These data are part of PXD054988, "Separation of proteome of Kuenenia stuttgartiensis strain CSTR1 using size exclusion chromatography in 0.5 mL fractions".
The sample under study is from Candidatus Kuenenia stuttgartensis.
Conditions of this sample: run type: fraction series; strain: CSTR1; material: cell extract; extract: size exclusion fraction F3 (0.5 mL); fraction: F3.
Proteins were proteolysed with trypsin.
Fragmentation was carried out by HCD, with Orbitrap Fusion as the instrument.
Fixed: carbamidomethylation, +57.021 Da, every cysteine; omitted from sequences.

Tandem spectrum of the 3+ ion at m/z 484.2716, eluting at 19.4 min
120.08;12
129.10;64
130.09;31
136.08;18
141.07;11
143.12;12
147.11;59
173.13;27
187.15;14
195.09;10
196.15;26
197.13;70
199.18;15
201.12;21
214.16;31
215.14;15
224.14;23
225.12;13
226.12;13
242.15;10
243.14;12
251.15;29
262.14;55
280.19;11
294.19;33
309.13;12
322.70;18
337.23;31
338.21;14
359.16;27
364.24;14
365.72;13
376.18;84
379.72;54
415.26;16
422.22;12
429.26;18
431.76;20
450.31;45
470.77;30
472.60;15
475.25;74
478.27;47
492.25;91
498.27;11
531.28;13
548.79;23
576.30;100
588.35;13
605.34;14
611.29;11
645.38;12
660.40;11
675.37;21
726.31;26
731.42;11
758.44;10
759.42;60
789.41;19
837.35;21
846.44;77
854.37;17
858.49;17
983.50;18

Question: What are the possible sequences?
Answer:
- QLILHGNVTVNDK, probability 0.99

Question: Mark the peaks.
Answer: 576.30 -> y5, 492.25 -> y9++, 376.18 -> y3, 846.44 -> y8, 475.25 -> y4, 129.10 -> y1-H2O, 759.42 -> b7-NH3, 147.11 -> y1, 262.14 -> y2, 379.72 -> b7-H2O++, 478.27 -> prec-H2O+++, 450.31 -> b4-H2O, 294.19 -> b5-H2O++, 337.23 -> b3-H2O, 130.09 -> y1-NH3, 214.16 -> a2, 251.15 -> internal LH, 173.13 -> internal VT-CO, 359.16 -> y3-NH3, 224.14 -> b2-H2O, 548.79 -> y10++, 675.37 -> y6, 201.12 -> internal VT, 789.41 -> y7, 983.50 -> y9, 322.70 -> b6-H2O++, 429.26 -> b8-H2O++, 858.49 -> b8-NH3, 605.34 -> y11++, 364.24 -> internal ILH, 338.21 -> b3-NH3, 588.35 -> b5-NH3, 225.12 -> b2-NH3, 645.38 -> b6-NH3, 309.13 -> internal HGN, 422.22 -> internal LHGN, 195.09 -> internal HG, 758.44 -> b7-H2O, 242.15 -> b2

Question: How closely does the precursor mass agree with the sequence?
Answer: Theory gives m/z 484.2719; the error is then -0.7 ppm.

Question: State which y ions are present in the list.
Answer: y1, y2, y3, y4, y5, y6, y7, y8, y9, y10 and y11.